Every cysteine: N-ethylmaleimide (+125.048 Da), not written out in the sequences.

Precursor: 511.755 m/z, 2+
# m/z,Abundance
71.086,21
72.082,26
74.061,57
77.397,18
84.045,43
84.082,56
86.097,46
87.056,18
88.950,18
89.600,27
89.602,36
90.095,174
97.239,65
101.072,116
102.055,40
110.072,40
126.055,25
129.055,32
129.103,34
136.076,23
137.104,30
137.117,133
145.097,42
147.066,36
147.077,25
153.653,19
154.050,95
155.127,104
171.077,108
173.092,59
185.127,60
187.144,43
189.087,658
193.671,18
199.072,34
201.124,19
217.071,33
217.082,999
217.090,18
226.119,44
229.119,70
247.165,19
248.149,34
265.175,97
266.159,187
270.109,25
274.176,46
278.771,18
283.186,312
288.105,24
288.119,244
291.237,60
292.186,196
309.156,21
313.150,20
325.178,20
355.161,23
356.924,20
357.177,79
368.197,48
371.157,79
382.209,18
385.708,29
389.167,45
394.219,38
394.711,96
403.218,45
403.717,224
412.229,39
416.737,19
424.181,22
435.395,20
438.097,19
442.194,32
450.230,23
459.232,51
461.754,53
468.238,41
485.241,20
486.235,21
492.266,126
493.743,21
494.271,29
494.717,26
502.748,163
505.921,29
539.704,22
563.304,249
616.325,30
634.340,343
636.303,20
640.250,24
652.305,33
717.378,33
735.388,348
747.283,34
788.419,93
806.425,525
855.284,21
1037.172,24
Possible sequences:
1) SEATAAAEHK(+8.01) (confidence 0.99)
Explained intensity: 65% | Bond coverage: 8 of 9 | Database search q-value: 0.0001 | Species: Drosophila melanogaster | Precursor neutral mass: 1021.495 Da
Matched peaks: 74.061 imm. T, 84.045 imm. E-H2O, 102.055 imm. E, 110.072 imm. H, 137.117 y1-H2O, 145.097 internal-AT-CO, 155.127 y1, 173.092 internal-AT, 189.087 a2, 199.072 b2-H2O, 217.082 b2, 270.109 b3-H2O, 274.176 y2-H2O, 288.119 b3, 292.186 y2, 368.197 y7^2, 371.157 b4-H2O, 389.167 b4, 394.711 y8-H2O^2, 403.218 y3-H2O, 403.717 y8^2, 442.194 b5-H2O, 459.232 y9-H2O^2, 468.238 y9^2, 492.266 y4, 502.748 parent-H2O^2, 563.304 y5, 616.325 y6-H2O, 634.340 y6, 717.378 y7-H2O, 735.388 y7, 788.419 y8-H2O, 806.425 y8

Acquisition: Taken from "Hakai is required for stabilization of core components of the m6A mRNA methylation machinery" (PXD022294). Material from Drosophila melanogaster was analysed. The sample: strain: S2R+; material: cells; silac mix: Hakai knockdown (heavy) vs lacZ control knockdown (light), forward. Protein digestion was performed with trypsin. The instrument was Q Exactive Plus, and the fragmentation method was HCD.